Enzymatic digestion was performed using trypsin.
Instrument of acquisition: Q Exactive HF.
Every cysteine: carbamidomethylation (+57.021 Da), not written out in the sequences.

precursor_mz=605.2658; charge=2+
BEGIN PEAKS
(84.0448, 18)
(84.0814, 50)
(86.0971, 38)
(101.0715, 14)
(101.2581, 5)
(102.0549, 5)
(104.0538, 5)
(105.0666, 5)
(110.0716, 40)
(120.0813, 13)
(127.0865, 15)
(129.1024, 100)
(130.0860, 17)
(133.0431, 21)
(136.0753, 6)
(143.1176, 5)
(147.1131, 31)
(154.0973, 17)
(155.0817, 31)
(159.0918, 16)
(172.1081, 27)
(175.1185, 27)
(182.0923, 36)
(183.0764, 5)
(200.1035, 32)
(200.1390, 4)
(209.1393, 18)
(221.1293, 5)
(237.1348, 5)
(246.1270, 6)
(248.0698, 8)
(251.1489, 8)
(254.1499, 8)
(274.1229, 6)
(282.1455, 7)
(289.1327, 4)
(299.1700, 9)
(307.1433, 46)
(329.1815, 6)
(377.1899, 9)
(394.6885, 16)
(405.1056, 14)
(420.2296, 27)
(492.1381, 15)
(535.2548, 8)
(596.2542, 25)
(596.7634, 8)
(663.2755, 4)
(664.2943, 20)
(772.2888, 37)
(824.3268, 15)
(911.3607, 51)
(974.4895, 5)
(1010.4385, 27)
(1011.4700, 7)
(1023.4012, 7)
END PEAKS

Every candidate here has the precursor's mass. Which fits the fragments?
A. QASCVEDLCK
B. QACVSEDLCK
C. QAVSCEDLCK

(C)

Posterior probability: 0.99
What each peak is:
84.0448  imm. E-18
84.0814  imm. K-17
86.0971  imm. L/I
101.0715  a1
102.0549  imm. E
129.1024  y1-18
130.0860  y1-17
133.0431  imm. C(cam)
147.1131  y1
172.1081  a2
182.0923  b2-18
183.0764  b2-17
200.1035  b2
246.1270  internal LC-28
248.0698  internal SC
274.1229  internal LC
282.1455  b3-17
289.1327  y2-18
299.1700  b3
307.1433  y2
405.1056  internal CED
420.2296  y3
492.1381  internal SCED
535.2548  y4
596.2542  p-18^2
664.2943  y5
772.2888  b7-18
824.3268  y6
911.3607  y7
1010.4385  y8